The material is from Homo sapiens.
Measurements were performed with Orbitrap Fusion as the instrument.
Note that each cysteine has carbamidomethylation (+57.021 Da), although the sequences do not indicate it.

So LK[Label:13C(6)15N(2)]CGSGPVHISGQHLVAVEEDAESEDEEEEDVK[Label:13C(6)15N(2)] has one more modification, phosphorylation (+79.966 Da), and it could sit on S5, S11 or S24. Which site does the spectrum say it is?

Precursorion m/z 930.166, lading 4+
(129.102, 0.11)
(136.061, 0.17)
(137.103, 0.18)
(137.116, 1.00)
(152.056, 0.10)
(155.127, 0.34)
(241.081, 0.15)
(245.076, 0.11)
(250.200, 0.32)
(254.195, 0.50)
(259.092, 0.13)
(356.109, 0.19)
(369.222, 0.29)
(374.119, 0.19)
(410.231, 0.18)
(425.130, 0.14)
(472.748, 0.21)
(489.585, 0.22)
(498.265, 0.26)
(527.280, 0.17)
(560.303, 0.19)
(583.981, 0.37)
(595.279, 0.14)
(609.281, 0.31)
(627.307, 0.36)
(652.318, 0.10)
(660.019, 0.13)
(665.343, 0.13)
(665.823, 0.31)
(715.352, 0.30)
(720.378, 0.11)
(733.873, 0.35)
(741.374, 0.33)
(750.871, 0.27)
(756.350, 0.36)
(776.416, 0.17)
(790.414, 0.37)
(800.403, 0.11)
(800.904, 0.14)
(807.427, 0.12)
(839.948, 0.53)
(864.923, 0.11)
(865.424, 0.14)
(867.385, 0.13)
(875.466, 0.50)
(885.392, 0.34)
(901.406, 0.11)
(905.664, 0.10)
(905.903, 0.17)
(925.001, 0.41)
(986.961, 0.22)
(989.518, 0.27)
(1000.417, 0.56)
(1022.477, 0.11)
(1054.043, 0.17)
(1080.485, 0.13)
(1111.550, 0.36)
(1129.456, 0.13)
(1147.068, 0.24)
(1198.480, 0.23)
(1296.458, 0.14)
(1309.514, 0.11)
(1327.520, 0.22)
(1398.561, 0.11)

Modified at S24: LK[Label:13C(6)15N(2)]CGSGPVHISGQHLVAVEEDAES[Phospho]EDEEEEDVK[Label:13C(6)15N(2)]. Compatible with b16^2+ at 839.948, b17^2+ at 875.466 and b18^2+ at 925.001: S24. Not compatible: S11. Agreement with b16^2+ at 839.948, b17^2+ at 875.466 and b18^2+ at 925.001 is found for S24 but not for S5.

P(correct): 0.99
Fragment matches: 137.116 is y1-H2O | 1000.417 is y8 | 839.948 is b16^2+ | 875.466 is b17^2+ | 254.195 is y2 | 925.001 is b18^2+ | 583.981 is b17^3+ | 790.414 is b15^2+ | 627.307 is y5 | 756.350 is y6 | 1111.550 is b21^2+ | 733.873 is b14^2+ | 155.127 is y1 | 885.392 is y7 | 741.374 is b21^3+ | 250.200 is b2 | 369.222 is y3 | 989.518 is b19^2+ | 498.265 is y4 | 1147.068 is b22^2+ | 1198.480 is y10-H3PO4 | 489.585 is b14^3+ | 1327.520 is y11-H3PO4 | 472.748 is b9^2+ | 560.303 is b16^3+ | 374.119 is internal EED | 356.109 is internal EED-H2O | 410.231 is b3 | 1054.043 is b20^2+ | 905.903 is parent-H3PO4^4+ iso1 | 527.280 is b15^3+ | 241.081 is internal EE-H2O | 1296.458 is y10 | 259.092 is internal EE | 660.019 is b19^3+ | 665.343 is b13^2+ | 1129.456 is y9 | 867.385 is y7-H2O | 807.427 is b8 | 245.076 is internal ED | 1398.561 is y12-H3PO4 | 905.664 is parent-H3PO4^4+